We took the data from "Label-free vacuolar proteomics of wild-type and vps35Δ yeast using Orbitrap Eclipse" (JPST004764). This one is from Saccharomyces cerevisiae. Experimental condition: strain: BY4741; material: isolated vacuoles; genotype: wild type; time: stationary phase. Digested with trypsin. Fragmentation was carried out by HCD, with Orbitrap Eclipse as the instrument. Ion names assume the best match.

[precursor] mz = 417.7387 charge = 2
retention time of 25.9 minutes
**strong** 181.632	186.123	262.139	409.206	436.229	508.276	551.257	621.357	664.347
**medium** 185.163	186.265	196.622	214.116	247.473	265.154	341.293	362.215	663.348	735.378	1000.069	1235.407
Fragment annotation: y2 = 262.14 | y3 = 409.21 | y4 = 508.28 | y5 = 621.36 | b2 = 214.12 | a2 = 186.12
Ranked matches:
* NVIVFDK: 0.98
Modifications: none
Bond coverage: 4 of 6
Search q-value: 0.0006
Source protein: Dipeptidyl aminopeptidase B (DAP2, P18962)
Location: 797-803
Species: Saccharomyces cerevisiae
Observed mass: 833.463 Da